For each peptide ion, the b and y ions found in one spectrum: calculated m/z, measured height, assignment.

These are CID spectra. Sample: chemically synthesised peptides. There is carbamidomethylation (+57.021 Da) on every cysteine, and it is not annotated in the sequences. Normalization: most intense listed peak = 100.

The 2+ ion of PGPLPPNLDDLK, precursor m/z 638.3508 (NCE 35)
252.13 = 8 [b3]; 260.20 = 22 [y2];
359.19 = 2 [y6++]; 365.22 = 32 [b4];
375.22 = 7 [y3]; 456.25 = 29 [y8++];
462.27 = 5 [b5]; 490.25 = 3 [y4];
559.32 = 2 [b6]; 561.31 = 13 [y10++];
603.33 = 12 [y5]; 673.37 = 2 [b7];
717.38 = 2 [y6]; 786.45 = 3 [b8];
814.43 = 7 [y7]; 901.48 = 8 [b9];
911.48 = 100 [y8]; 1016.50 = 34 [b10];
1024.57 = 2 [y9]; 1121.62 = 2 [y10];
1129.59 = 4 [b11]; 1178.64 = 2 [y11]

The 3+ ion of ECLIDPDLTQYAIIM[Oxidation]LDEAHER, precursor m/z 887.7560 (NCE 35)
256.63 = 1 [y4++]; 290.08 = 2 [b2];
304.16 = 1 [y2]; 403.16 = 5 [b3];
435.21 = 1 [y7++]; 441.22 = 1 [y3];
512.26 = 2 [y4]; 516.25 = 3 [b4];
565.27 = 1 [y9++]; 621.81 = 1 [y10++];
631.28 = 3 [b5]; 641.30 = 1 [y5];
657.33 = 2 [y11++]; 728.33 = 1 [b6];
756.33 = 3 [y6]; 802.89 = 2 [y13++];
843.36 = 5 [b7]; 853.41 = 6 [y14++];
869.41 = 7 [y7]; 909.96 = 1 [y15++];
956.44 = 1 [b8]; 967.47 = 2 [y16++];
1016.00 = 100 [y17++]; 1016.45 = 100 [y8];
1057.49 = 1 [b9]; 1073.51 = 97 [y18++];
1130.05 = 31 [y19++]; 1179.55 = 1 [b20++];
1185.55 = 1 [b10]; 1186.59 = 16 [y20++];
1242.61 = 1 [y10]; 1244.07 = 1 [b21++];
1266.61 = 1 [y21++]; 1313.65 = 1 [y11];
1348.61 = 1 [b11]; 1419.65 = 1 [b12];
1476.72 = 1 [y12]; 1532.73 = 1 [b13];
1604.77 = 1 [y13]; 1818.91 = 1 [y15]

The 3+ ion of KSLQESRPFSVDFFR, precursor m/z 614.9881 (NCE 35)
175.12 = 1 [y1]; 216.13 = 1 [b2];
229.14 = 1 [b4++]; 235.13 = 1 [y3++];
322.19 = 1 [y2]; 329.22 = 1 [b3];
337.18 = 1 [b6++]; 342.18 = 1 [y5++];
385.70 = 1 [y6++]; 415.23 = 3 [b7++];
457.28 = 1 [b4]; 459.23 = 1 [y7++];
463.76 = 1 [b8++]; 469.26 = 30 [y3];
507.76 = 2 [y8++]; 537.29 = 2 [b9++];
580.81 = 1 [b10++]; 584.28 = 5 [y4];
586.32 = 9 [b5]; 629.32 = 28 [y10++];
630.34 = 29 [b11++]; 673.35 = 1 [b6];
683.35 = 3 [y5]; 687.85 = 18 [b12++];
693.84 = 13 [y11++]; 757.87 = 19 [y12++];
761.39 = 2 [b13++]; 770.38 = 4 [y6];
814.41 = 36 [y13++]; 829.45 = 2 [b7];
834.92 = 5 [b14++]; 857.93 = 100 [y14++];
917.45 = 1 [y7]; 926.51 = 1 [b8];
1014.50 = 10 [y8]; 1073.57 = 1 [b9];
1160.61 = 1 [b10]; 1170.61 = 1 [y9];
1257.64 = 1 [y10]; 1259.67 = 1 [b11];
1374.70 = 1 [b12]; 1386.68 = 1 [y11]

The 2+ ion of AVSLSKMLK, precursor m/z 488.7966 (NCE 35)
147.11 = 3 [y1]; 171.11 = 12 [b2];
258.14 = 7 [b3]; 260.17 = 2 [y4++];
260.20 = 2 [y2]; 359.20 = 1 [b7++];
360.23 = 3 [y6++]; 371.23 = 2 [b4];
391.24 = 6 [y3]; 403.74 = 100 [y7++];
453.28 = 14 [y8++]; 458.26 = 3 [b5];
519.33 = 4 [y4]; 586.36 = 2 [b6];
606.36 = 25 [y5]; 717.40 = 4 [b7];
719.45 = 12 [y6]; 806.48 = 75 [y7];
830.48 = 12 [b8]; 905.55 = 1 [y8]

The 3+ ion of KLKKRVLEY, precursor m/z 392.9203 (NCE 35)
121.60 = 1 [b2++]; 182.08 = 44 [y1];
242.19 = 1 [b2]; 249.69 = 1 [b4++];
370.28 = 2 [b3]; 433.82 = 17 [b7++];
468.29 = 6 [y7++]; 498.34 = 100 [b8++];
498.38 = 100 [b4]; 523.28 = 1 [y4];
524.83 = 27 [y8++]; 654.48 = 1 [b5];
679.38 = 1 [y5]; 807.47 = 1 [y6]

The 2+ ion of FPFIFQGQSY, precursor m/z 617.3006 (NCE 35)
182.08 = 14 [y1]; 245.13 = 2 [b2];
269.11 = 58 [y2]; 392.20 = 4 [b3];
397.17 = 4 [y3]; 454.19 = 19 [y4];
505.28 = 27 [b4]; 582.25 = 72 [y5];
652.35 = 85 [b5]; 729.32 = 28 [y6];
780.41 = 45 [b6]; 837.43 = 8 [b7];
842.40 = 4 [y7]; 965.49 = 100 [b8];
989.47 = 1 [y8]; 1052.52 = 54 [b9]

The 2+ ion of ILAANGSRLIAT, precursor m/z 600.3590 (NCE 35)
191.10 = 6 [y2]; 227.18 = 6 [b2];
298.21 = 4 [b3]; 304.19 = 1 [y3];
359.22 = 1 [y7++]; 369.25 = 3 [b4];
392.23 = 7 [b8++]; 416.24 = 1 [y8++];
417.27 = 2 [y4]; 448.77 = 43 [b9++];
451.76 = 1 [y9++]; 483.29 = 6 [b5];
487.27 = 3 [y10++]; 505.31 = 67 [b10++];
540.83 = 100 [b11++]; 543.82 = 1 [y11++];
573.37 = 2 [y5]; 627.35 = 1 [b7];
660.40 = 2 [y6]; 717.43 = 6 [y7];
783.45 = 11 [b8]; 831.47 = 9 [y8];
896.53 = 37 [b9]; 902.51 = 6 [y9];
973.54 = 13 [y10]; 1009.62 = 45 [b10];
1080.65 = 3 [b11]; 1086.63 = 1 [y11]

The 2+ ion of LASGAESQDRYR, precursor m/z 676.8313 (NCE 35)
272.16 = 2 [b3]; 329.18 = 2 [b4];
338.18 = 38 [y2]; 400.22 = 4 [b5];
412.70 = 35 [y6++]; 477.23 = 20 [y7++];
494.28 = 100 [y3]; 508.24 = 1 [b10++];
512.74 = 5 [y8++]; 529.26 = 8 [b6];
541.25 = 12 [y9++]; 584.77 = 29 [y10++];
589.78 = 2 [b11++]; 609.31 = 3 [y4];
616.29 = 4 [b7]; 737.37 = 1 [y5];
744.35 = 3 [b8]; 824.40 = 13 [y6];
859.38 = 38 [b9]; 953.44 = 2 [y7];
1015.48 = 11 [b10]; 1024.48 = 1 [y8];
1081.50 = 1 [y9]; 1168.53 = 1 [y10];
1178.54 = 13 [b11]; 1239.57 = 1 [y11]